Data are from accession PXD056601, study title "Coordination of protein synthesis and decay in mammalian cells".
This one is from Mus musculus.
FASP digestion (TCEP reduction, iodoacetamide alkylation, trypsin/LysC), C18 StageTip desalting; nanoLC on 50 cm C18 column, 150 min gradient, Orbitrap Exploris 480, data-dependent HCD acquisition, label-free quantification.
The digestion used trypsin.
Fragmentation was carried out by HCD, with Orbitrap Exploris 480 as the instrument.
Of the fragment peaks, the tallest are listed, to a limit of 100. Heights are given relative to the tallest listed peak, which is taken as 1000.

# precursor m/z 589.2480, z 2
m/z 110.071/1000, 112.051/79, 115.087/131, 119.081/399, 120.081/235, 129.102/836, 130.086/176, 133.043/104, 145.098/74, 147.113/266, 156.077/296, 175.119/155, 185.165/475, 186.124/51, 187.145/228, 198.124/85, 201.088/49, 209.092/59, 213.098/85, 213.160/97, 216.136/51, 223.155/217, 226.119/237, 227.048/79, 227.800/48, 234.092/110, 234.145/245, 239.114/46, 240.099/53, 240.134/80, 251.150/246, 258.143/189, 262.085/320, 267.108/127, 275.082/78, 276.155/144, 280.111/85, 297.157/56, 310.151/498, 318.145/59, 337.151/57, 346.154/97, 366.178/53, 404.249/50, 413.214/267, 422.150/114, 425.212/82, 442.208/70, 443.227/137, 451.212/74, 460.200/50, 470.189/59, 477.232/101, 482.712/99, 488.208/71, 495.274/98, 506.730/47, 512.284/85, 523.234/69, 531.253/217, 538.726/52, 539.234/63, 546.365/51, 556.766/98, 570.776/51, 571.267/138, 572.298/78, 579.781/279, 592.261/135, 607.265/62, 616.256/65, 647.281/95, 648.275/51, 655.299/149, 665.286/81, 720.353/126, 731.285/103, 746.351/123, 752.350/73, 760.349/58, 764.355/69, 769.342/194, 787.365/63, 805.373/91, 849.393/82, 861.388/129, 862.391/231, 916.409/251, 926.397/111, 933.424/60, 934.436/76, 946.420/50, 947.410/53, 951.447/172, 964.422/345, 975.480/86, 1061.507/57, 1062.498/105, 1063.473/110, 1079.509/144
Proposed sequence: TC[Carbamidomethyl]FNC[Carbamidomethyl]GKPGH
Chance of being right: 0.99
Other candidates: none found
Modified residues: carbamidomethylation on C2 and carbamidomethylation on C5 | Molecular formula: C48H72N16O15S2 | Calculated monoisotopic mass: 1176.4804 Da | Precursor error: +0.8 ppm | Share of listed intensity explained: 25% | Organism: Mus musculus | Peptide ends: one end was not made by the enzyme
Peak annotations:
mz,ion
110.071,imm H
120.081,imm F
133.043,imm C(cam)
156.077,y1
213.098,y2
234.092,a2
262.085,b2
310.151,y3
346.154,int(C[Carbamidomethyl]GK)
422.150,int(C[Carbamidomethyl]FN)
460.200,int(NC[Carbamidomethyl]GK)
538.726,y9^2+
655.299,y6
769.342,y7
916.409,y8